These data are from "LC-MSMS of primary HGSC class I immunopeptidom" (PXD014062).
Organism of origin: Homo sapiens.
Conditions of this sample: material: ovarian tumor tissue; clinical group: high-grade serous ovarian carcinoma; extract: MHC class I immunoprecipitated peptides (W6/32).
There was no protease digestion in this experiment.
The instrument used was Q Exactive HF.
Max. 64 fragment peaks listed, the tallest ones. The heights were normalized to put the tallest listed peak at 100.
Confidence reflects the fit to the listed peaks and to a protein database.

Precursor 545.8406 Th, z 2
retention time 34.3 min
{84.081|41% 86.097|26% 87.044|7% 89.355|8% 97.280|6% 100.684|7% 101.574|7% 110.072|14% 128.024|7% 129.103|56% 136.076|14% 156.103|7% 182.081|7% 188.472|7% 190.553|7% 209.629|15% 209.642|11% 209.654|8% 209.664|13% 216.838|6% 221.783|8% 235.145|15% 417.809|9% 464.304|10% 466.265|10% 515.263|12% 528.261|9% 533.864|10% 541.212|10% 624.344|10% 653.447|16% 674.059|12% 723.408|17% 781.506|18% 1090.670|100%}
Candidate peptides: {"KIIRNVGKY": "90%"}
Elemental formula: C50H87N15O12
Calculated monoisotopic mass: 1089.6659 Da
Share of listed intensity explained: 40%
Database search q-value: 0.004
From protein: Dual specificity protein kinase CLK3 (CLK3, P49761)
Species: Homo sapiens
Measured neutral mass: 1089.667 Da
Ions assigned: y1 (182.081), y4 (466.265), b7 (781.506), precursor (1090.670), imm K-17 (84.081), imm L/I (86.097), imm Y (136.076)